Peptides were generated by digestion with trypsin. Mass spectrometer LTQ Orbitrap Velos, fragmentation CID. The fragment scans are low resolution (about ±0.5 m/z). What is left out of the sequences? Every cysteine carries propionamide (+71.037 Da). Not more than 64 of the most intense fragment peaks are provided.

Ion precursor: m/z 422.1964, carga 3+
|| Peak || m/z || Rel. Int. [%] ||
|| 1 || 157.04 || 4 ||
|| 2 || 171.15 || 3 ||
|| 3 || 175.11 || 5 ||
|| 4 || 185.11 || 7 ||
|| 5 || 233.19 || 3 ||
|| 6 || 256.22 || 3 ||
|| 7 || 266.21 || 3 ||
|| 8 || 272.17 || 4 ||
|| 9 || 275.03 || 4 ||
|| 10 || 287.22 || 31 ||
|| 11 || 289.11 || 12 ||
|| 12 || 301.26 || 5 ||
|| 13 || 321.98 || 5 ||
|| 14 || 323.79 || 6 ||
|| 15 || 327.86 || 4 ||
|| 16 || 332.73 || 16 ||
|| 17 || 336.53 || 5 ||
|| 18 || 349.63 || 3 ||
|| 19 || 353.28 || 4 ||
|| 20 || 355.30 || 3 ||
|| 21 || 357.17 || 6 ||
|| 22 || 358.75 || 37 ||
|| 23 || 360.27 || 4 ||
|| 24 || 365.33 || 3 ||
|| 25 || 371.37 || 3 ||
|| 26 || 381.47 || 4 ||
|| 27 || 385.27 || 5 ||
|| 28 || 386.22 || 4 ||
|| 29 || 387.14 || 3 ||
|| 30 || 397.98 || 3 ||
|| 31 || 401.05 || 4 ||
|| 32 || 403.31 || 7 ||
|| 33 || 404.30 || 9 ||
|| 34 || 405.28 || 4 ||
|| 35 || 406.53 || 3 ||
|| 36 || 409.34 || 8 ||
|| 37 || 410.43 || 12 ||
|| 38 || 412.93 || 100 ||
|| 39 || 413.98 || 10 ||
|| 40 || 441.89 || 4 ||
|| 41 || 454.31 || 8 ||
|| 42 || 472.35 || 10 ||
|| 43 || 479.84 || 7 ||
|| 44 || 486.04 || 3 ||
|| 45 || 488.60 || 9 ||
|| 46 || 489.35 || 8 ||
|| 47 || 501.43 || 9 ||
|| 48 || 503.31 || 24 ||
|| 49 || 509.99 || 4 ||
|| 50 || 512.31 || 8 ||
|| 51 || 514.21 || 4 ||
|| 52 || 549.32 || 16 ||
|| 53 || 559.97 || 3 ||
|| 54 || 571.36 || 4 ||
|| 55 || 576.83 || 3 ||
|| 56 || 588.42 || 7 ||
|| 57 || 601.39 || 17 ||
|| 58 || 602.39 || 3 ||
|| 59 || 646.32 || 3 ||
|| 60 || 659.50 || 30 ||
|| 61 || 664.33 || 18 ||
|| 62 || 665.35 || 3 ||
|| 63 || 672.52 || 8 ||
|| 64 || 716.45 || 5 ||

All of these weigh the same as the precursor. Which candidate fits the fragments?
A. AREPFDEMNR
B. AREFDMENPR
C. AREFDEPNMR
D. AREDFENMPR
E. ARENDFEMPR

A, namely AREPFDEMNR.

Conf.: firm, 99%
Ions assigned: 358.75: b6(2+), 664.33: y5, 601.39: b5, 549.32: y4, 332.73: y5(2+), 289.11: y2, 488.60: b8(2+), 454.31: b4, 357.17: b3, 716.45: b6, 301.26: b5(2+), 175.11: y1, 272.17: y2-NH3, 602.39: b5 M+1, 665.35: y5 M+1